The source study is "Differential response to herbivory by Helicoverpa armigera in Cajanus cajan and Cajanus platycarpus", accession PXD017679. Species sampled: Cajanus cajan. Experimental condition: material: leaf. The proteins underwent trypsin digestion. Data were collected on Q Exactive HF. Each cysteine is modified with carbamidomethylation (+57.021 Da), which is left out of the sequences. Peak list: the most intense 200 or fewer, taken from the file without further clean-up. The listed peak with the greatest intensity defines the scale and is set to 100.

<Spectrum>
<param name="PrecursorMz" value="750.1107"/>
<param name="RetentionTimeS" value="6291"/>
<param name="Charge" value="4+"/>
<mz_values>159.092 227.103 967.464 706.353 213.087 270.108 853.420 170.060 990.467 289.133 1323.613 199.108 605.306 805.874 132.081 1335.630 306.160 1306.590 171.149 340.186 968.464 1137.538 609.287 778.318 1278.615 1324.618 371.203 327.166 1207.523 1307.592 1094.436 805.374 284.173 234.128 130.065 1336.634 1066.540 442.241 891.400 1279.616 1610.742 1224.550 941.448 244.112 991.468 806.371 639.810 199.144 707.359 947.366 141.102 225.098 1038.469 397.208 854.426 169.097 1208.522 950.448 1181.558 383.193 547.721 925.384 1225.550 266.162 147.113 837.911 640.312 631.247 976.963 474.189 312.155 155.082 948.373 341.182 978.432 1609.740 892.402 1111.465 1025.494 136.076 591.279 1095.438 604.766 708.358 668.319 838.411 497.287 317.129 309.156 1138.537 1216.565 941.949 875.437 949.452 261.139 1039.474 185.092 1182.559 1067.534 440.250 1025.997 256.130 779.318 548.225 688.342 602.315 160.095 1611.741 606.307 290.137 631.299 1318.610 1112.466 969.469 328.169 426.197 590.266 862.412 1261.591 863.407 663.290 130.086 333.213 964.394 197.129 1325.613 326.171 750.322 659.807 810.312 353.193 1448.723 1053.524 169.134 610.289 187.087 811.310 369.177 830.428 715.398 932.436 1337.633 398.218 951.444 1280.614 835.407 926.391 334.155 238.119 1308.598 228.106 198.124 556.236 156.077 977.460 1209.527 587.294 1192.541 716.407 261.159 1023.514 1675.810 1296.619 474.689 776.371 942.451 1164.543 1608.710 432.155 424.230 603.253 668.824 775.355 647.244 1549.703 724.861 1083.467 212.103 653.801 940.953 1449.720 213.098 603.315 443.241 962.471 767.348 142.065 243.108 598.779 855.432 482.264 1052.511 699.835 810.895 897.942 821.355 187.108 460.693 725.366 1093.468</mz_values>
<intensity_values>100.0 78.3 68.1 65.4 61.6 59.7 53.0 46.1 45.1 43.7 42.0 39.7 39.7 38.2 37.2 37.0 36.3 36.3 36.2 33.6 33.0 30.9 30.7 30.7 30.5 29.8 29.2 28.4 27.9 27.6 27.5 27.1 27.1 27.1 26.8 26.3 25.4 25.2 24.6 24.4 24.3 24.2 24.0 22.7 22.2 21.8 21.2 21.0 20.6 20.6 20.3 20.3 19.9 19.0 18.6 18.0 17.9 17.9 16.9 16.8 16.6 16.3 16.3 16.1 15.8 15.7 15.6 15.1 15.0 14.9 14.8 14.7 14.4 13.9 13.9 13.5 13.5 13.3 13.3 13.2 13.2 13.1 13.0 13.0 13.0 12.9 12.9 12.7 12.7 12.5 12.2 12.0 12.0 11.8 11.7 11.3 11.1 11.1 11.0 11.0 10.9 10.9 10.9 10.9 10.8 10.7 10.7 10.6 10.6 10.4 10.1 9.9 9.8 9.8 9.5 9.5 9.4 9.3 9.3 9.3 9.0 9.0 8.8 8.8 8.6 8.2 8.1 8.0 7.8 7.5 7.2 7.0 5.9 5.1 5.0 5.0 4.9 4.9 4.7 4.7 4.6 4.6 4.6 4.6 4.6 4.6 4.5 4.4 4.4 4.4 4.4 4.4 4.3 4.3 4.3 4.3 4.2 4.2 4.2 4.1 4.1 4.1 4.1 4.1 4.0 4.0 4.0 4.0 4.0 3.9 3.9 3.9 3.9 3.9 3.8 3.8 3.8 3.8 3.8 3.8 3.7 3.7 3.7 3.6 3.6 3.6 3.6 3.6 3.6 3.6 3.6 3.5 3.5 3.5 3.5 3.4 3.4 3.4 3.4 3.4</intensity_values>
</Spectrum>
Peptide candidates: {"WFDTNYHFIVPELGPDVNFTYASHK": "confident, 99%"}
Monoisotopic mass: 2996.4133 Da | Precursor error: +0.1 ppm | Share of listed intensity explained: 63% | Bonds covered: 18 of 24 | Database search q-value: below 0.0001 | Order not shown by the fragments: W1-F2, D3-H7, P11-E12
Peak identities: 147.113: y1, 284.173: y2, 371.203: y3, 442.241: y4, 605.306: y5, 706.353: y6, 853.420: y7, 967.464: y8, 1066.540: y9, 1181.558: y10, 591.279: y10(2+), 1278.615: y11, 639.810: y11(2+), 1335.630: y12, 668.319: y12(2+), 1448.723: y13, 724.861: y13(2+), 837.911: y15(2+), 334.155: b2, 964.394: b7, 1111.465: b8, 556.236: b8(2+), 1224.550: b9, 1323.613: b10, 1549.703: b12, 775.355: b12(2+), 130.086: y1-17, 266.162: y2-18, 353.193: y3-18, 424.230: y4-18, 587.294: y5-18, 688.342: y6-18, 835.407: y7-18, 949.452: y8-18, 1164.543: y10-17, 1261.591: y11-17, 631.299: y11-17(2+), 1318.610: y12-17, 659.807: y12-17(2+), 647.244: b5-17, 810.312: b6-17, 947.366: b7-17, 474.189: b7-17(2+), 1094.436: b8-17, 547.721: b8-17(2+), 1207.523: b9-17, 1306.590: b10-17, 653.801: b10-17(2+), 1137.538: b19-18(2+), 306.160: a2, 1083.467: a8, 155.082: int. GP, 169.134: int. VP-28, 185.092: int. PD-28, 197.129: int. VP, 199.108: int. PE-28, 213.087: int. PD, 225.098: int. SH, 227.103: int. PE, 261.159: int. FI, 270.108: int. GPD, 312.155: int. PDV, 326.171: int. VPE, 340.186: int. PEL, 369.177: int. GPDV, 383.193: int. LGPD, 397.208: int. PELG, 398.218: int. HFI, 426.197: int. PDVN, 497.287: int. HFIV, 609.287: int. PELGPD, 136.076: imm Y, 159.092: imm W, 160.095: imm W isotope, 228.106: int. PE isotope, 443.241: y4 isotope, 474.689: b7-17(2+) isotope, 548.225: b8-17(2+) isotope, 606.307: y5 isotope, 610.289: int. PELGPD isotope, 640.312: y11(2+) isotope, 668.824: y12(2+) isotope, 707.359: y6 isotope, 708.358: y6 2nd isotope, 725.366: y13(2+) isotope, 811.310: b6-17 isotope, 838.411: y15(2+) isotope, 854.426: y7 isotope, 855.432: y7 2nd isotope, 948.373: b7-17 isotope, 968.464: y8 isotope, 969.469: y8 2nd isotope, 1067.534: y9 isotope, 1095.438: b8-17 isotope, 1112.466: b8 isotope, 1182.559: y10 isotope, 1208.522: b9-17 isotope, 1209.527: b9-17 2nd isotope, 1225.550: b9 isotope, 1279.616: y11 isotope, 1280.614: y11 2nd isotope, 1307.592: b10-17 isotope, 1308.598: b10-17 2nd isotope, 1324.618: b10 isotope, 1325.613: b10 2nd isotope, 1336.634: y12 isotope, 1337.633: y12 2nd isotope, 1449.720: y13 isotope